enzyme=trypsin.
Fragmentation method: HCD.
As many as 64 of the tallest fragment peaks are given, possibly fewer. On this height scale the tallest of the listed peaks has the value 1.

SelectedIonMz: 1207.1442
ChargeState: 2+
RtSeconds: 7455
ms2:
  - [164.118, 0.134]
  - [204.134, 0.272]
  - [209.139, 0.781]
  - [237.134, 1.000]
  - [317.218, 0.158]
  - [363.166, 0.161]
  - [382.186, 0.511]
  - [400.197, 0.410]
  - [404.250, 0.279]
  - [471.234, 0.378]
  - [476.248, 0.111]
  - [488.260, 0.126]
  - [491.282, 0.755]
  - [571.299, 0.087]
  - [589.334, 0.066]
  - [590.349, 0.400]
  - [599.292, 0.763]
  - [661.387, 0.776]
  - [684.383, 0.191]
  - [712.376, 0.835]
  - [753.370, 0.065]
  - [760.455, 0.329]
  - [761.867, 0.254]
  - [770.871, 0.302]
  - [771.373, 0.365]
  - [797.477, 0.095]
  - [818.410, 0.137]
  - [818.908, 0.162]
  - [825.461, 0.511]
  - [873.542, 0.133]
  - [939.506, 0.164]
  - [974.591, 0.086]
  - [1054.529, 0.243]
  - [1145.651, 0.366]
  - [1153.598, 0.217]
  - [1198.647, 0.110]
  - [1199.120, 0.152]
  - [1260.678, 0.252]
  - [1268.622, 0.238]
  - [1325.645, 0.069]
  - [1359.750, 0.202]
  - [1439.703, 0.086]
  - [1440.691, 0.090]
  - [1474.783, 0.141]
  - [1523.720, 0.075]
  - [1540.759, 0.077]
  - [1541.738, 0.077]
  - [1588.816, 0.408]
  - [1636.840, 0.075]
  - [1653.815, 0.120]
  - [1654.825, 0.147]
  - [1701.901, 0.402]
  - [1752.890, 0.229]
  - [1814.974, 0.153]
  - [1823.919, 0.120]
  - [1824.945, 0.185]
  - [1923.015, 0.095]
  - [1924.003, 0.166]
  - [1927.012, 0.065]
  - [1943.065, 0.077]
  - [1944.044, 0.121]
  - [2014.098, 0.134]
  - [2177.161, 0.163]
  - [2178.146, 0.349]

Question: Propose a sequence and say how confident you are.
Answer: HVYAQIINDVDGNTLVAVSSLGK [99%]

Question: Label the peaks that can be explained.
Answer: b2 at 237.13 | b6 at 712.38 | a2 at 209.14 | y7 at 661.39 | b5 at 599.29 | y5 at 491.28 | b3-H2O at 382.19 | b7 at 825.46 | b3 at 400.20 | y16 at 1588.82 | y17 at 1701.90 | y6 at 590.35 | b4 at 471.23 | y12 at 1145.65 | b14(2+) iso1 at 771.37 | y8 at 760.46 | b14(2+) at 770.87 | y4 at 404.25 | y2 at 204.13 | b14-H2O(2+) at 761.87 | y13 at 1260.68 | b9 at 1054.53 | b11 at 1268.62 | b16 at 1752.89 | b10 at 1153.60 | y14 at 1359.75 | a6 at 684.38 | b8 at 939.51 | b15-NH3(2+) at 818.91 | int(YAQ) at 363.17 | y3 at 317.22 | y18 at 1814.97 | b15 iso1 at 1654.83 | y15 at 1474.78 | b15-H2O(2+) at 818.41 | y9 at 873.54 | b15 at 1653.82 | b17 at 1823.92 | int(YAQI) at 476.25 | a5 at 571.30 | y10 at 974.59 | b14-NH3 at 1523.72 | b12 at 1325.65

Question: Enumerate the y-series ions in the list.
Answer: y2, y3, y4, y5, y6, y7, y8, y9, y10, y12, y13, y14, y15, y16, y17 and y18.

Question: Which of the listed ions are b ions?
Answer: b2, b3, b4, b5, b6, b7, b8, b9, b10, b11, b12, b14, b15, b16 and b17.